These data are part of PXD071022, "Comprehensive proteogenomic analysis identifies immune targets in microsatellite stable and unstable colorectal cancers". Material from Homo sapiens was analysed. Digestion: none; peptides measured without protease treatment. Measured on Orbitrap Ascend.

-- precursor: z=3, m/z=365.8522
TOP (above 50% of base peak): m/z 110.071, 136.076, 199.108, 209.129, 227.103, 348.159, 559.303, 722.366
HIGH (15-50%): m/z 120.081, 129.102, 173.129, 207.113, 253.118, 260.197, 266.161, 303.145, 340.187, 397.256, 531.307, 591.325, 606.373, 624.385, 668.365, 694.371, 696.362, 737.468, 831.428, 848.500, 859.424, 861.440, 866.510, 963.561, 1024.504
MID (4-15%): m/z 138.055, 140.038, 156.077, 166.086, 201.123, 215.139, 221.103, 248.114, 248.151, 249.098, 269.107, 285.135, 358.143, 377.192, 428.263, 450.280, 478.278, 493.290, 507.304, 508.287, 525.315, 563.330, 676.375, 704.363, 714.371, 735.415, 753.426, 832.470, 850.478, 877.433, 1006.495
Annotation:
- H immonium, 110.071
- F immonium, 120.081
- Y immonium, 136.076
- y1, 166.086
- a2, 207.113
- y2-H2O, 285.135
- y2, 303.145
- internal TRAV, 428.263
- y7, 861.440
- y8-H2O, 1006.495
- y8, 1024.504
Sequence: AYTRAVMHF
Confidence: 0.95
Elemental formula: C50H74N14O12S
Observed mass: 1094.535 Da
Probable second peptide in the scan: MPELVQHKL [z=3] - y2 260.197, b3 358.143, y3 397.256, y4 525.315, y5 624.385, y6 737.468, y7 866.510, y8 963.561